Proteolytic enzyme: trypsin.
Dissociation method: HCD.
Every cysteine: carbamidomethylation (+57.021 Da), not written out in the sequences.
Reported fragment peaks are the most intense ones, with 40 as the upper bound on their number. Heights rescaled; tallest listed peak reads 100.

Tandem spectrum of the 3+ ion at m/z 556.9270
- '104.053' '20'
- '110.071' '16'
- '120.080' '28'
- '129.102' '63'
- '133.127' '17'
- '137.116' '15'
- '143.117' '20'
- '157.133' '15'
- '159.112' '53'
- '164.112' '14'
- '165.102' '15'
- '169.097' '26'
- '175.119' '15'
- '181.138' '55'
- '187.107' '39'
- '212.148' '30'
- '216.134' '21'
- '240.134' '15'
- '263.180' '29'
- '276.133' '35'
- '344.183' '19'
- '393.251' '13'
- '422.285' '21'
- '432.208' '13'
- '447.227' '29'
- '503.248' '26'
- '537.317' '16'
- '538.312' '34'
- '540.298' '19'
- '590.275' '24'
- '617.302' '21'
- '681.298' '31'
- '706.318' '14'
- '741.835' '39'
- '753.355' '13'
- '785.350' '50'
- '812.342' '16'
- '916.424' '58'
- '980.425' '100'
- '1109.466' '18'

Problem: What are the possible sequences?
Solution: {"VSASSKEPAMSM(+15.99)NSAR": "fairly confident, 95%"}

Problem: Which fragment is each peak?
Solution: M immonium = 104.053 | a2 = 159.112 | b2-H2O = 169.097 | y1 = 175.119 | b2 = 187.107 | int. SK = 216.134 | b3-H2O = 240.134 | b5 = 432.208 | y4 = 447.227 | y6-CH4SO = 617.302 | y6 = 681.298 | y13^2 = 706.318 | y14^2 = 741.835 | y15-CH4SO^2 = 753.355 | y15^2 = 785.350 | y7 = 812.342 | y9-CH4SO = 916.424 | y9 = 980.425 | y10 = 1109.466

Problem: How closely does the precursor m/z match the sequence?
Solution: By calculation the m/z is 556.9275, which means an error of -0.9 ppm.

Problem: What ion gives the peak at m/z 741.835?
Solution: That peak, m/z 741.835, is y14^2: the last 14 residues (ASSKEPAMSMNSAR), charge 2+.

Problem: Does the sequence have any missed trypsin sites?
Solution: Missed sites: 1, after K6.